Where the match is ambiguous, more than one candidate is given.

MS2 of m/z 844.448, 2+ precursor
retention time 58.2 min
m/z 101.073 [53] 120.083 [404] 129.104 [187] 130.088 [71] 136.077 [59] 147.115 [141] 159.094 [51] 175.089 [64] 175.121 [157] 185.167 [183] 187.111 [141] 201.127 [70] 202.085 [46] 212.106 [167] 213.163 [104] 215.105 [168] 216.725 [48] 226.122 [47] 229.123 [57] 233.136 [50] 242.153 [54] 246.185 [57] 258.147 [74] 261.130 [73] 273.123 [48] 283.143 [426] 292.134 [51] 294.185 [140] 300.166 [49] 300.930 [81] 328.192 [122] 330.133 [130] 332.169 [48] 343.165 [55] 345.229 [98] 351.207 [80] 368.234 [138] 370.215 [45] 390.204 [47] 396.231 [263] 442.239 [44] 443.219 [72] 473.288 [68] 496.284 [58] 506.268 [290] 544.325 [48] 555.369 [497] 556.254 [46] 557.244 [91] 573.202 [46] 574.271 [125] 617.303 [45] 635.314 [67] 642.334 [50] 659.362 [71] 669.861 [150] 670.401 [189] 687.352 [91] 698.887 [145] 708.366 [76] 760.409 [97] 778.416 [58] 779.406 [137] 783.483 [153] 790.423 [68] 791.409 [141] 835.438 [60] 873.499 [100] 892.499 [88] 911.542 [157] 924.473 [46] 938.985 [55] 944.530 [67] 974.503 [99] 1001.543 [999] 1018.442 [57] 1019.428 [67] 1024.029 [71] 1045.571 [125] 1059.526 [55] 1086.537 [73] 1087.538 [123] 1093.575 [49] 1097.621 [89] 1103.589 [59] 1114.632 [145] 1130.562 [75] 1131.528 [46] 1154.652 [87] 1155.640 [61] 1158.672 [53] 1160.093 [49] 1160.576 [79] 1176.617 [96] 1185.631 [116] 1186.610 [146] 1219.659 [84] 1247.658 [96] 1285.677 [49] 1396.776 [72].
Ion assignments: Imm-F 120.083, y1-H2O 129.104, y1-NH3 130.088, y1 147.115, internal PNA 283.143, b3 292.134, y2 294.185, internal PNAL 396.231, internal PLGVE 496.284, y4 506.268, b6-H2O 556.254, b6-NH3 557.244, b6 574.271, y5-H2O 617.303, y5 635.314, a7 659.362, b7 687.352, y13++ 698.887, y7 791.409, parent-H2O++ 835.438, y9 1001.543, y10 1114.632, y13 1396.776
Assignment: SGFPNALPLGVEPDFK, probability 0.99
Modified residues: none
Chemical formula: C79H118N18O23
Calculated monoisotopic mass: 1686.8617 Da
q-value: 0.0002
Measured neutral mass: 1686.881 Da
Residues the ladder does not order: S1-F3, P4-A6, P8-L9, G10-V11, P13-D14
Likely interfering peptide: DVDIAMTALSEAGIQR (2+), giving y1 175.121, b2 215.105, b3 330.133, b4 443.219, y4 473.288, y5 544.325, y7 760.409, y9 944.530, y11 1176.617, y12 1247.658

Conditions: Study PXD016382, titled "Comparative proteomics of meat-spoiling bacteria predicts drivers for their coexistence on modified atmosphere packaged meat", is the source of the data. Conditions of this sample: material: bacterial cells; medium: meat simulation medium; time: exponential growth phase. Protein cleavage by trypsin. Note that the data were acquired on Q Exactive HF-X with HCD fragmentation.